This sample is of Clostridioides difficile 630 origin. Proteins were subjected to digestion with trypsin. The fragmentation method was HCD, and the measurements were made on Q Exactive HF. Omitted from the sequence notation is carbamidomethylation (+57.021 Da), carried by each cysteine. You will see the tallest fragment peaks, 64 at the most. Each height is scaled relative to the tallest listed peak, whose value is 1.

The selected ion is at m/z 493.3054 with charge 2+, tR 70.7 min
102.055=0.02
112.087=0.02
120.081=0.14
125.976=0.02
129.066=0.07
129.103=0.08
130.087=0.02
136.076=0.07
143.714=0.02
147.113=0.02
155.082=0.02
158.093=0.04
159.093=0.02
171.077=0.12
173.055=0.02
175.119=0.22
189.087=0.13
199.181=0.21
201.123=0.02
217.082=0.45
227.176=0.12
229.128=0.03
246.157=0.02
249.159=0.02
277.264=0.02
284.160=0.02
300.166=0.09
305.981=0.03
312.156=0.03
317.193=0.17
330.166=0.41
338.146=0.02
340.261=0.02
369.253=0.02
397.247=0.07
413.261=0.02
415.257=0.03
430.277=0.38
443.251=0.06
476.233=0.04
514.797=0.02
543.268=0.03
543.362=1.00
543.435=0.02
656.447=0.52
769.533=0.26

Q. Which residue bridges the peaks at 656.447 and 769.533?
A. Spacing 113.086 -> leucine or isoleucine (L/I), residue mass 113.084.

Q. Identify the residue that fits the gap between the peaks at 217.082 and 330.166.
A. The interval measures 113.084 and matches leucine or isoleucine (L/I), residue mass 113.084.

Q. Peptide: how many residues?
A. Number of residues: 9.

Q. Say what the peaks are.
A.
* 175.119 = y1
* 246.157 = y2
* 317.193 = y3
* 430.277 = y4
* 543.362 = y5
* 656.447 = y6
* 769.533 = y7
* 217.082 = b2
* 330.166 = b3
* 443.251 = b4
* 158.093 = y1-NH3
* 229.128 = y2-NH3
* 300.166 = y3-NH3
* 312.156 = b3-H2O
* 189.087 = a2
* 415.257 = a4
* 199.181 = int(LI-CO)
* 227.176 = int(LI)
* 340.261 = int(LIL)
* 369.253 = int(LIAA)
* 112.087 = immonium R-NH3

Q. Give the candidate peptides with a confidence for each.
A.
  TDLILIAAR - 0.99

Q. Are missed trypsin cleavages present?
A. None were missed.

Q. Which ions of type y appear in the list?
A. y1, y2, y3, y4, y5, y6 and y7.